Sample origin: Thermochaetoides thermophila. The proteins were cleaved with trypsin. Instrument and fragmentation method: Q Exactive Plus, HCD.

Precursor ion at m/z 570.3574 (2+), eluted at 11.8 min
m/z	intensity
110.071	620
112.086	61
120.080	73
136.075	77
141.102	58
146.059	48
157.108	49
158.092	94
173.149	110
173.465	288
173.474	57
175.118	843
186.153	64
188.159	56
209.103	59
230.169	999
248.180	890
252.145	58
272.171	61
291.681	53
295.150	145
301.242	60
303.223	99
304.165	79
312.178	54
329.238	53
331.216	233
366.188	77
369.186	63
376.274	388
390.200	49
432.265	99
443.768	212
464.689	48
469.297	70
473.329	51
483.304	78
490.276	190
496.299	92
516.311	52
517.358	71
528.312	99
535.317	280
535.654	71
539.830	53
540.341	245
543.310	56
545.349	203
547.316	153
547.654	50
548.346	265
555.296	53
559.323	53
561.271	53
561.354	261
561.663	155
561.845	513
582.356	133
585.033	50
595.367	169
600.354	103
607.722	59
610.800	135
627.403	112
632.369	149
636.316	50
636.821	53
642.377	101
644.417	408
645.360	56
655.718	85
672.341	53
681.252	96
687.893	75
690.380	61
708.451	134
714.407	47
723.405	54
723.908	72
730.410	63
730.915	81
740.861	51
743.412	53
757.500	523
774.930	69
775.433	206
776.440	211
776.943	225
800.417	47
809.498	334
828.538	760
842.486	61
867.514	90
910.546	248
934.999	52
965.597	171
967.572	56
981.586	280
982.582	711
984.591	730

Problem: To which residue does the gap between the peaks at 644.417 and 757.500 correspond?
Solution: The difference is 113.083, which corresponds to leucine or isoleucine (L/I), residue mass 113.084.

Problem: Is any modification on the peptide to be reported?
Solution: Yes, a TMT 6/10/11-plex tag on the N-terminus.

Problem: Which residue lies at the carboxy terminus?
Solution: Arginine (R).

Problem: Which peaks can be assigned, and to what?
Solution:
110.071 imm. H
112.086 imm. R-NH3
157.108 y1-H2O
158.092 y1-NH3
175.118 y1
230.169 whole tag
295.150 y2-NH3
303.223 a1
312.178 y2
331.216 b1
366.188 y3-NH3
432.265 b2
483.304 b7++
496.299 y4
517.358 a3
545.349 b3
561.354 parent-H2O++
561.845 parent-NH3++
595.367 y5
644.417 b4
708.451 y6
757.500 b5
809.498 y7
828.538 b6
965.597 b7

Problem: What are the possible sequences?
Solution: (tmt)-TTIVIAHR (confidence 0.99)

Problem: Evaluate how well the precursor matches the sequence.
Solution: Calc. m/z 570.3585, error -2.0 ppm.